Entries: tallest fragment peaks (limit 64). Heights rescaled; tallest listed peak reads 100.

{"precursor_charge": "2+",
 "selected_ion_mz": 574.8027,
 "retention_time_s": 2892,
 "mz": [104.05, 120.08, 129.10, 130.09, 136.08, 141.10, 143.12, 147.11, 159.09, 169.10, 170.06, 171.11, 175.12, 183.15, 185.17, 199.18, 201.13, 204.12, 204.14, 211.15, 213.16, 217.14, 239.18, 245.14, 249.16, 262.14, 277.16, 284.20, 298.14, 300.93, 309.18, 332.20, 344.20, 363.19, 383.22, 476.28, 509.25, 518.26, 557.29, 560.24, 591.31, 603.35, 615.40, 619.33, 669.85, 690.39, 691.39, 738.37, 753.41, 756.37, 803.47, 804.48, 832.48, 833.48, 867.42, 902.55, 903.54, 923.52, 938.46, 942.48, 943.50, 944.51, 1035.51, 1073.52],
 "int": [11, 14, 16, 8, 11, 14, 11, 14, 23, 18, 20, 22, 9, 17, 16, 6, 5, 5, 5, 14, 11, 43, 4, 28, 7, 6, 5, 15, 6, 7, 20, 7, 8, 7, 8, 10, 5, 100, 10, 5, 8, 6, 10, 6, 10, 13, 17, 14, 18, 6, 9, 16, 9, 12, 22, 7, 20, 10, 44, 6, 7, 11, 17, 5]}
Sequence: LPAEFDLTDK
P(correct): 0.99
Next best: none
PTMs: none | Molecular formula: C52H81N11O18 | Precursor mass error: +12.8 ppm | Residues whose order the peaks leave open: none
Labelled peaks: 120.08 -> Imm-F | 129.10 -> y1-H2O+ | 130.09 -> y1-NH3+ | 147.11 -> y1+ | 183.15 -> a2+ | 211.15 -> b2+ | 262.14 -> y2+ | 298.14 -> int PAE | 363.19 -> y3+ | 476.28 -> y4+ | 509.25 -> y9-H2O++ | 518.26 -> y9++ | 560.24 -> int PAEFD | 591.31 -> y5+ | 738.37 -> y6+ | 867.42 -> y7+ | 938.46 -> y8+ | 1035.51 -> y9+
Probably co-isolated: MIVLSGTIGAGK, 2+, precursor 573.84. Ions: 204.14 -> y2+ | 245.14 -> b2+ | 332.20 -> y4+ | 344.20 -> b3+ | 603.35 -> y7+ | 690.39 -> y8+ | 803.47 -> y9+

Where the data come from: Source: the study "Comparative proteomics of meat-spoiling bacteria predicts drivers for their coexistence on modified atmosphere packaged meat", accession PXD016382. The sample: material: bacterial cells; medium: meat simulation medium; time: exponential growth phase. The digestion used trypsin. Instrument = Q Exactive HF-X; fragmentation = HCD.